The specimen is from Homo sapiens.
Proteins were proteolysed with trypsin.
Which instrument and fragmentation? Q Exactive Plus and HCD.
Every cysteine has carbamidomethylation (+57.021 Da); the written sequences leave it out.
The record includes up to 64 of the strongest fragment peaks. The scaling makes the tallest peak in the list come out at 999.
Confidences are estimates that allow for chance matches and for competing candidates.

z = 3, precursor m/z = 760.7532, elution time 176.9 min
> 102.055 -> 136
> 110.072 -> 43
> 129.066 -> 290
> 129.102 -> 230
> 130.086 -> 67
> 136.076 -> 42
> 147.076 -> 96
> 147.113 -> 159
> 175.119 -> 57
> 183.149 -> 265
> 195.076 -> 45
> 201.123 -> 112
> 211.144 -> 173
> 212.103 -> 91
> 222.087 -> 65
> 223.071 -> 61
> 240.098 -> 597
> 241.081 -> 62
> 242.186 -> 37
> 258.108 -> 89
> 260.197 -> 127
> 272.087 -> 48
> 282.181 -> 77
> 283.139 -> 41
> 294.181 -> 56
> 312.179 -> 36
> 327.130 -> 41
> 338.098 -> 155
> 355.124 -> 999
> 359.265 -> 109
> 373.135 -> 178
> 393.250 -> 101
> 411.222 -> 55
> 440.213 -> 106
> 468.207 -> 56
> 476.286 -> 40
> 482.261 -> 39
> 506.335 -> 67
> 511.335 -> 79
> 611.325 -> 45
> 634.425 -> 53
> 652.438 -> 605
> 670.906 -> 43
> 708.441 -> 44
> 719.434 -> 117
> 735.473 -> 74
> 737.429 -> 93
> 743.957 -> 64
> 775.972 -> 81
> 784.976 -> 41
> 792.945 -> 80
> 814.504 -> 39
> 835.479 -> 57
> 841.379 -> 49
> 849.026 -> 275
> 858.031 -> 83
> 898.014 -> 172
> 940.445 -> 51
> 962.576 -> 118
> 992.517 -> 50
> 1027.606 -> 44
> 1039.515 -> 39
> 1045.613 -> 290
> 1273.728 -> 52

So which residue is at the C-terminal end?
It is lysine (K).

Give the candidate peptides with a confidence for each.
EQDLPLAEAVRPKT[Phospho]PPVVIK
Certainty: 99%

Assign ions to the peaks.
a1 102.055; y1-H2O 129.102; y1-NH3 130.086; y1 147.113; internal LP-CO 183.149; internal LP 211.144; b2-H2O 240.098; b2-NH3 241.081; y2-H2O 242.186; b2 258.108; y2 260.197; internal PLA 282.181; internal PPV 294.181; b3-H2O 355.124; y3 359.265; b3 373.135; internal PPVV 393.250; internal PLAE 411.222; b4-H2O 468.207; internal PLAEA 482.261; internal PPVVI 506.335; y6 652.438; y13-H3PO4^2 708.441; y7-H3PO4 735.473; y14-H3PO4^2 743.957; y14^2 792.945; y16-H3PO4^2 849.026; y16^2 898.014

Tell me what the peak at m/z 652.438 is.
That's y6 at m/z 652.438, in other words the last 6 residues (PPVVIK), charge 1+.

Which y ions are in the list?
y1, y2, y3, y6, y14 and y16.

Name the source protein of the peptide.
Synapse-associated protein 1 (SYAP1, Q96A49), residues 235 to 254.

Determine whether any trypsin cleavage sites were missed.
1; cleavage was missed after K13.